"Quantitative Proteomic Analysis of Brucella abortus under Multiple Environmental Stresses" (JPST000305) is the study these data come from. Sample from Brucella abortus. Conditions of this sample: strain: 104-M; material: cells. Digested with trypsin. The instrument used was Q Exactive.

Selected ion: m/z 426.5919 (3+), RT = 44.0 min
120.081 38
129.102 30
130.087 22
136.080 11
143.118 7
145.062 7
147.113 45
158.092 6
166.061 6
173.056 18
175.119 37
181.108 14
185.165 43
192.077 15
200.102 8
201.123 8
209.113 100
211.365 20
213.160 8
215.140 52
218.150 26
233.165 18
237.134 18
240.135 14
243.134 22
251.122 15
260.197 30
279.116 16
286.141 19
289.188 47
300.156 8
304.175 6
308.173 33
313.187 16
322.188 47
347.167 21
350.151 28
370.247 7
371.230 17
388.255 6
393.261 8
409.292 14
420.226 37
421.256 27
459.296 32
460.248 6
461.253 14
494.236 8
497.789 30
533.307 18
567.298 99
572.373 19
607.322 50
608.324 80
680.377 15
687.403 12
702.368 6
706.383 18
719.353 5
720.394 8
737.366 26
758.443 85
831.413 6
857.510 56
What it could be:
1) VLAHVADIAQLK | 0.99
Molecular formula: C58H100N16O16 | Theoretical neutral mass: 1276.7503 Da | Matched intensity: 39% | Backbone bonds with an ion: 10 of 11 | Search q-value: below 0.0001 | Organism: Brucella abortus
Ions assigned: 758.443 -> y7 | 857.510 -> y8 | 322.188 -> internal-LAH | 147.113 -> y1 | 185.165 -> a2 | 308.173 -> internal-AHV | 459.296 -> y4 | 129.102 -> y1-H2O | 497.789 -> y9^2 | 260.197 -> y2 | 421.256 -> b4 | 130.087 -> y1-NH3 | 572.373 -> y5 | 706.383 -> b7 | 533.307 -> y10^2 | 371.230 -> y3-NH3 | 313.187 -> internal-IAQ | 687.403 -> y6 | 393.261 -> a4 | 213.160 -> b2 | 300.156 -> internal-ADI | 370.247 -> y3-H2O | 388.255 -> y3
Another precursor seems to contribute: DGLFMAAK (2+, m/z 426.72): 173.056 -> b2 | 218.150 -> y2 | 286.141 -> b3 | 289.188 -> y3 | 420.226 -> y4 | 567.298 -> y5 | 680.377 -> y6